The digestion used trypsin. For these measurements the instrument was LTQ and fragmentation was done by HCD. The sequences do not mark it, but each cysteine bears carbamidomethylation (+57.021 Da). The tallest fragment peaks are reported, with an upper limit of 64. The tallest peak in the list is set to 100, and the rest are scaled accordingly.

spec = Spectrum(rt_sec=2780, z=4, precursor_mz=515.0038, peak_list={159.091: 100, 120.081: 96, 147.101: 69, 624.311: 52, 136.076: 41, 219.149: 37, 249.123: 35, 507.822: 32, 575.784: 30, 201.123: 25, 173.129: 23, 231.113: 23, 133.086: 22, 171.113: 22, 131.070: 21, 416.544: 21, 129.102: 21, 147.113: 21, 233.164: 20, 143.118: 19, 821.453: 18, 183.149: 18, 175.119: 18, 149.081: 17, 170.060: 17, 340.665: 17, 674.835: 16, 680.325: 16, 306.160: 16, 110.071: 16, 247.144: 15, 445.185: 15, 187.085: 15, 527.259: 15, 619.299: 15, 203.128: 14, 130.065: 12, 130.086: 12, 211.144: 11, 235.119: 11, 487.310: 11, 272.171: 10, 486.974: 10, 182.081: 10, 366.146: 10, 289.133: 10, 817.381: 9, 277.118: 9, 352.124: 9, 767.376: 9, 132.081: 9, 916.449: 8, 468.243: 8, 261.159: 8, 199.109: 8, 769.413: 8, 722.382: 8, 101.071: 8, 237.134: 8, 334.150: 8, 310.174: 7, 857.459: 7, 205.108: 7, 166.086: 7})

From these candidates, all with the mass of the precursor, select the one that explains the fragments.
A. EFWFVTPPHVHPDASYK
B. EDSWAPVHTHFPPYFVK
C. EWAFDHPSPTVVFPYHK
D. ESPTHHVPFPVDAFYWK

A = EFWFVTPPHVHPDASYK.

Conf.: confident
Assigned peaks: 110.07 -> immonium H, 120.08 -> immonium F, 129.10 -> y1-H2O, 130.09 -> y1-NH3, 136.08 -> immonium Y, 147.11 -> y1, 159.09 -> immonium W, 173.13 -> VT-CO internal, 199.11 -> y3²⁺, 201.12 -> VT internal, 219.15 -> FV-CO internal, 235.12 -> PH internal, 237.13 -> HV internal, 247.14 -> FV internal, 249.12 -> a2, 277.12 -> b2, 310.17 -> y2, 340.67 -> y6²⁺, 416.54 -> y11³⁺, 445.19 -> b3-H2O, 468.24 -> y4, 527.26 -> y9²⁺, 575.78 -> y10²⁺, 624.31 -> y11²⁺, 674.84 -> y12²⁺, 680.33 -> y6, 817.38 -> y7, 916.45 -> y8